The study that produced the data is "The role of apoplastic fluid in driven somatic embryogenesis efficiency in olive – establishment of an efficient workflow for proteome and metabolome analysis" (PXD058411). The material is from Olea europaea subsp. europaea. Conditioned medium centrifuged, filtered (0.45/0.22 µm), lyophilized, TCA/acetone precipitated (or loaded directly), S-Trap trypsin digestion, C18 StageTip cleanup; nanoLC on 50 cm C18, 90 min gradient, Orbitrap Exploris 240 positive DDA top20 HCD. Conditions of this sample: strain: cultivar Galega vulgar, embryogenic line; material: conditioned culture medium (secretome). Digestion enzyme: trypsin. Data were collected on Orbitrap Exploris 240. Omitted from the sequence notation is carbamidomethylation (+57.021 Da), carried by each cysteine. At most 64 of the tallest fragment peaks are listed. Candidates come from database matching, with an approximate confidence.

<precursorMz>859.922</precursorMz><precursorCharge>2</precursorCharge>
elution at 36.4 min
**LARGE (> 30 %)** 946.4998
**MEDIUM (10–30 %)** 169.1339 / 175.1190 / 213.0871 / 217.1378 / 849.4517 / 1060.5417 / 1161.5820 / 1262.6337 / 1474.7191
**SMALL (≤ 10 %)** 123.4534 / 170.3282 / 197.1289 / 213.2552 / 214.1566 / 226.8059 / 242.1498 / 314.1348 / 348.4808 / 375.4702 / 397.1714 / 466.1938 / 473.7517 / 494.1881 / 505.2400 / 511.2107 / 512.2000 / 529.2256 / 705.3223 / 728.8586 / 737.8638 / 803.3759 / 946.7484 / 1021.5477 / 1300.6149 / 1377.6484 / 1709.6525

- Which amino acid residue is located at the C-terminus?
  Arginine (R)

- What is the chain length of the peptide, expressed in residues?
  The peptide has 15 residues.

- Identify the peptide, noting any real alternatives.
  IMPDTTNPPSYVLDR
Confidence: confident, 99%

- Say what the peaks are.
  175.1190 y1
213.0871 int(PD)
217.1378 a2
314.1348 int(PDT)
473.7517 y8 2+
529.2256 int(PDTTN)
728.8586 y13-H2O 2+
737.8638 y13 2+
803.3759 y14 2+
849.4517 y7
946.4998 y8
1060.5417 y9
1161.5820 y10
1262.6337 y11
1377.6484 y12
1474.7191 y13

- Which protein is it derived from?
  AB hydrolase-1 domain-containing protein (OLEA9_A059030, A0A8S0R9R4), residues 109 to 123.

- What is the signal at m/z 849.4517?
  mz=849.4517; ion=y7; description=the last 7 residues (PSYVLDR), charge 1+

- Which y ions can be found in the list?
  y1, y7, y8, y9, y10, y11, y12, y13 and y14.

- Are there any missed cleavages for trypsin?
  Zero missed sites.